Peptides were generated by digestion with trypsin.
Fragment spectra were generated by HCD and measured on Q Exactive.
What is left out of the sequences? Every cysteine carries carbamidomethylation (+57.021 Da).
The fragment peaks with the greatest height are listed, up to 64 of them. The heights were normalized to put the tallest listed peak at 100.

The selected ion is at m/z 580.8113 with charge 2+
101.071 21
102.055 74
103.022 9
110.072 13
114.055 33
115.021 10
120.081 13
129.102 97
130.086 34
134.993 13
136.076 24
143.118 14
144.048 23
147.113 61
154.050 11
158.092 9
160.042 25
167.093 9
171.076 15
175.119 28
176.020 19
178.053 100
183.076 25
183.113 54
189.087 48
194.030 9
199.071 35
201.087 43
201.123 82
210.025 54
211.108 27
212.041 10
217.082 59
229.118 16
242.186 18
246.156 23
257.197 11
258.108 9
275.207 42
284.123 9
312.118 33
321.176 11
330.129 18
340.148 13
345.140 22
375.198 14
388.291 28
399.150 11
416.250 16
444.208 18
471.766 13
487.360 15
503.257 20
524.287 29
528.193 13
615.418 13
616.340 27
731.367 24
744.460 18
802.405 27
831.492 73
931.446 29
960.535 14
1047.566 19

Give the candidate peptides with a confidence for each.
1) [Acetyl]-ASESEQVLKK 0.99

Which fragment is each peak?
147.11 is y1; 275.21 is y2; 388.29 is y3; 487.36 is y4; 615.42 is y5; 744.46 is y6; 831.49 is y7; 416.25 is y7++; 960.54 is y8; 1047.57 is y9; 524.29 is y9++; 114.06 is b1; 201.09 is b2; 330.13 is b3; 129.10 is y1-H2O; 130.09 is y1-NH3; 257.20 is y2-H2O; 471.77 is y8-H2O++; 183.08 is b2-H2O; 312.12 is b3-H2O; 399.15 is b4-H2O; 528.19 is b5-H2O; 345.14 is SEQ internal; 444.21 is SEQV internal; 101.07 is imm(Q); 102.06 is imm(E)